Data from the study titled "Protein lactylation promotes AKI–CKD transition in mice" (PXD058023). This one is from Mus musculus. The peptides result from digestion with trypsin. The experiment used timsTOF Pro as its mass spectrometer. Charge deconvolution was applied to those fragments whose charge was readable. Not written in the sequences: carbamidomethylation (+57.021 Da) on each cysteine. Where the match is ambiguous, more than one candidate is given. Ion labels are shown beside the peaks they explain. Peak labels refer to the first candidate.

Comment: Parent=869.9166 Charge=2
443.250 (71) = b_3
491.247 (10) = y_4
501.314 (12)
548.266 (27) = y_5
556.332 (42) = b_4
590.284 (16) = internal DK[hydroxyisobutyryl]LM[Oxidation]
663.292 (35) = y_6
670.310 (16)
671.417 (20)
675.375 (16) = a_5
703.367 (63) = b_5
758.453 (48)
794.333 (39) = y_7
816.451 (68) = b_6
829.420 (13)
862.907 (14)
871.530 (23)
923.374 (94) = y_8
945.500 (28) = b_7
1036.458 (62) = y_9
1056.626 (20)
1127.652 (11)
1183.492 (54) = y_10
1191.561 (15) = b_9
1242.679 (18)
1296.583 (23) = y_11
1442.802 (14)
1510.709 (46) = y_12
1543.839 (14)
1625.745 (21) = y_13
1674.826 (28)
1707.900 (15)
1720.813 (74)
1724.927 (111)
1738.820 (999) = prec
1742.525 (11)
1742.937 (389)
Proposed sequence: IDK[hydroxyisobutyryl]LM[Oxidation]IEMDGTENK
Certainty: probable
Not ruled out: none close
Modified residues: hydroxyisobutyrylation on K3 and oxidation on M5
Chemical formula: C72H123N17O28S2
Mass error: +1.2 ppm
Cleavages seen: 10 of 13
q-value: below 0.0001
Precursor neutral mass: 1737.819 Da